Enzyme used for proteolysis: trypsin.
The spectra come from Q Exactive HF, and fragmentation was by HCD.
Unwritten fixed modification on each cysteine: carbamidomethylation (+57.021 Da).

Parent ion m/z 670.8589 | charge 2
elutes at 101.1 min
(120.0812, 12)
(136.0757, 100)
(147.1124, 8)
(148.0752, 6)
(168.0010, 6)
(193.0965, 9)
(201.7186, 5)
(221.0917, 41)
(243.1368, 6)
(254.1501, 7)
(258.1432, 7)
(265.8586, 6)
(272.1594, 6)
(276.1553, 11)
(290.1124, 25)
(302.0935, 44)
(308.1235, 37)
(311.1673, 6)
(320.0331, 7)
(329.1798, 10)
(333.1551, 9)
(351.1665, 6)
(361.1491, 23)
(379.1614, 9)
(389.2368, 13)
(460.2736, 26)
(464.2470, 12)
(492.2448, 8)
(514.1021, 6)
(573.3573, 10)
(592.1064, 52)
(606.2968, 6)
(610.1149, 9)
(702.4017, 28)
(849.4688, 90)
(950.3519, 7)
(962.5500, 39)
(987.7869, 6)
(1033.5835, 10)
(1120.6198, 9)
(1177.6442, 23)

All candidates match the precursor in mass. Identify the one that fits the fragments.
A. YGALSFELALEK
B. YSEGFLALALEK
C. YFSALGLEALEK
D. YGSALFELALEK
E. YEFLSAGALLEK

Chosen: D (YGSALFELALEK).

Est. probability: 99%
Peak identities:
147.1124: y1+
276.1553: y2+
389.2368: y3+
460.2736: y4+
573.3573: y5+
702.4017: y6+
849.4688: y7+
962.5500: y8+
1033.5835: y9+
1120.6198: y10+
1177.6442: y11+
221.0917: b2+
308.1235: b3+
379.1614: b4+
492.2448: b5+
258.1432: y2-H2O+
290.1124: b3-H2O+
361.1491: b4-H2O+
193.0965: a2+
351.1665: a4+
464.2470: a5+
254.1501: internal-SAL-H2O
272.1594: internal-SAL
329.1798: internal-GSAL
120.0812: imm. F
136.0757: imm. Y